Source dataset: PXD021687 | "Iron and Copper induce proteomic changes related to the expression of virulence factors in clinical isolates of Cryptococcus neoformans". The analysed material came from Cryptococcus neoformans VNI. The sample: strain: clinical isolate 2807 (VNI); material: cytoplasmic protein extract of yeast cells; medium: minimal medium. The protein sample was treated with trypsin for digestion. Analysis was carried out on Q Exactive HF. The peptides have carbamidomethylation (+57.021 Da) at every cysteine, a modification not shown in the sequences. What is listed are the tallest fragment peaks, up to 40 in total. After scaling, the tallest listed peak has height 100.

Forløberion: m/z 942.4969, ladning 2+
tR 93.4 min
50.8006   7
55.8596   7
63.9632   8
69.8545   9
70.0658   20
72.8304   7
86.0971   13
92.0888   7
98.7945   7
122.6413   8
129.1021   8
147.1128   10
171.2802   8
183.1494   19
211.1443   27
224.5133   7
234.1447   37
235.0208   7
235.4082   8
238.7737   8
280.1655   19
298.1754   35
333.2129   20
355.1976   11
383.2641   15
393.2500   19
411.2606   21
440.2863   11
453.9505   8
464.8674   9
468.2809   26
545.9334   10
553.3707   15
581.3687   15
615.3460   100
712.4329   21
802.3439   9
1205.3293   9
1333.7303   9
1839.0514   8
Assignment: IPSIGLGTWQSEPGQVSK [99%]
Modifications: none
Formula: C84H134N22O27
Theoretical neutral mass: 1882.9789 Da
Mass error: +0.2 ppm
Bond coverage: 9 of 17
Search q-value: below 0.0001
From protein: Alcohol dehydrogenase (NADP ) (CNAG_01896, J9VUF9)
Species: Cryptococcus neoformans
Precursor neutral mass: 1882.979 Da
Order not fixed by the main ion series: I1-P2, G7-E12, P13-Q15
Annotation: 70.0658 [immonium P]; 86.0971 [immonium L/I]; 129.1021 [y1-H2O]; 147.1128 [y1]; 183.1494 [a2]; 211.1443 [b2]; 234.1447 [y2]; 280.1655 [b3-H2O]; 298.1754 [b3]; 333.2129 [y3]; 355.1976 [internal-PSIG]; 383.2641 [a4]; 393.2500 [b4-H2O]; 411.2606 [b4]; 440.2863 [a5]; 468.2809 [b5]; 553.3707 [a6]; 581.3687 [b6]; 615.3460 [y6]